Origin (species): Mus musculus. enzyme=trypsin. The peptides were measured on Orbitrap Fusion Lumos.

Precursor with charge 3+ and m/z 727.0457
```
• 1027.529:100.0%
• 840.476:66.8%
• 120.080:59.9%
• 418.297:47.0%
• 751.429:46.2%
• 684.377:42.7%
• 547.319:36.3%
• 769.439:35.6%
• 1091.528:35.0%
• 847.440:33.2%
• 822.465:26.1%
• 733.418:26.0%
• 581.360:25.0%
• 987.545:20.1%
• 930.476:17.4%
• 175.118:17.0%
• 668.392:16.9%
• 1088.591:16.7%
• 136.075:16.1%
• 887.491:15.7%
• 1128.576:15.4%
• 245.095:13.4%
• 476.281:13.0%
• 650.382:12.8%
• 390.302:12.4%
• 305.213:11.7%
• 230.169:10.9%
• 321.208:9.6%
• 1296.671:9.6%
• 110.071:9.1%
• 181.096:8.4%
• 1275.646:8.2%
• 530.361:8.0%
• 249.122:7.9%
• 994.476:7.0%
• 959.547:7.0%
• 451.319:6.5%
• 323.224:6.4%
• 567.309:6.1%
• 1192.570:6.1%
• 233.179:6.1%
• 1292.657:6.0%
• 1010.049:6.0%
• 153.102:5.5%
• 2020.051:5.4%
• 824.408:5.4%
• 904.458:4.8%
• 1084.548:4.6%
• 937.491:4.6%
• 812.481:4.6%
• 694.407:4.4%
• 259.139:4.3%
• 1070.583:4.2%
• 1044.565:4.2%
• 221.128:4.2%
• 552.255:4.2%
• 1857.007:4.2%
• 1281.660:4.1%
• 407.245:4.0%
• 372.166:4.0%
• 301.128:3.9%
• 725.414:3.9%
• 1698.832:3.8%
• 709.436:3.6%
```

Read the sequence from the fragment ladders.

From precursor m/z 727.0457 and charge 3+, the neutral mass comes to 2178.115 Da.

The y series goes from the C-terminus, and its starting value is water plus a proton (19.018):
y1 175.118: +156.100 = R
y 476.281: +301.163 = residues not identified by this step
y 547.319: +71.038 = A
y 684.377: +137.058 = H
y 847.440: +163.063 = Y
y 994.476: +147.036 = M(+15.99)
y 1091.528: +97.052 = P
y 1192.570: +101.042 = T
Spacing between the final y ion and MH+: 986.55 = residues not identified by this step

Take a proton (1.007) as the start and read the b series from the N-terminus:
b1 418.297: +417.290 = L/I with the terminal +304.21
b2 581.360: +163.063 = Y
b3 668.392: +87.032 = S
b4 769.439: +101.047 = T
b5 840.476: +71.037 = A
b6 987.545: +147.069 = F
b7 1088.591: +101.046 = T

These steps get as far as (tmtpro)-LYSTAFTPM(ox)YHA[301.163]R, leaving the gaps open. Mass does not tell L from I, so L stands for either.

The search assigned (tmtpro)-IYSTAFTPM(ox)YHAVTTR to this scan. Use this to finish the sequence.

301.163: VTT, 301.164 by calculation
The peptide's calculated mass is 2178.110 Da.

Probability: 0.99
Ion assignments: 110.071 -> imm(H), 120.080 -> imm(F), 136.075 -> imm(Y), 175.118 -> y1, 221.128 -> int. FT-CO, 245.095 -> int. PM(ox), 249.122 -> int. FT, 259.139 -> y2-NH3, 301.128 -> int. YH, 305.213 -> cleaved tag, 372.166 -> int. YHA, 390.302 -> a1, 418.297 -> b1, 476.281 -> y4, 547.319 -> y5, 581.360 -> b2, 650.382 -> b3-H2O, 668.392 -> b3, 684.377 -> y6, 751.429 -> b4-H2O, 769.439 -> b4, 812.481 -> a5, 822.465 -> b5-H2O, 840.476 -> b5, 847.440 -> y7, 930.476 -> y8-CH4SO, 959.547 -> a6, 987.545 -> b6, 994.476 -> y8, 1027.529 -> y9-CH4SO, 1070.583 -> b7-H2O, 1088.591 -> b7, 1091.528 -> y9, 1128.576 -> y10-CH4SO, 1192.570 -> y10, 1275.646 -> y11-CH4SO